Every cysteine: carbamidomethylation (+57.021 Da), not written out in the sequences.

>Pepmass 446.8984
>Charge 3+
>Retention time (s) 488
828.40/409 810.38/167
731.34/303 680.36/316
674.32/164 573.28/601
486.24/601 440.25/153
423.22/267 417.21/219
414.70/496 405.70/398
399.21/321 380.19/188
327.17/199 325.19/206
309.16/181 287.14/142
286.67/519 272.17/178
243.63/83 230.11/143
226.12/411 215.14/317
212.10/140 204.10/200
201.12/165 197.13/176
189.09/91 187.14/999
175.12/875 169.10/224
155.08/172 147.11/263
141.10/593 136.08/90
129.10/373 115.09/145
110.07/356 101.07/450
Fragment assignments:
ion	m/z
y1	175.12
y3	399.21
y4	486.24
y4++	243.63
y5	573.28
y5++	287.14
y6	674.32
y7	731.34
y8	828.40
y8++	414.70
b2	169.10
y8-H2O	810.38
y8-H2O++	405.70
b4-H2O	380.19
a2	141.10
PG internal	155.08
TL-CO internal	187.14
TS internal	189.09
TL-H2O internal	197.13
QT-H2O internal	212.10
TL internal	215.14
PQ internal	226.12
QT internal	230.11
PQT-H2O internal	309.16
PQT internal	327.17
PQTL internal	440.25
immonium Q	101.07
immonium H	110.07
Candidates: {"APQTLPGTSSSHR": "confident, 99%"}
PTMs: none; Elemental formula: C55H91N19O20; Monoisotopic mass: 1337.6688 Da; Precursor mass error: +3.4 ppm; Intensity explained: 76%; Bonds covered: 8 of 12; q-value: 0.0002; Protein match: Collagen alpha-1(VII) chain (Col7a1, Q63870); Position in protein: 1003-1015; Taxon: Mus musculus; Precursor neutral mass: 1337.673 Da; Order taken from the database: A1-P2, Q3-L5, S11-H12

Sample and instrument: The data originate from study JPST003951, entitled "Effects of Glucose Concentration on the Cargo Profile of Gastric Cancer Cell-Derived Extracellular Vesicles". Material from Mus musculus was analysed. Experimental condition: strain: GAN-KP gastric cancer cells; material: extracellular vesicles from conditioned medium. Digested with trypsin. Tandem mass spectra were obtained on Q Exactive.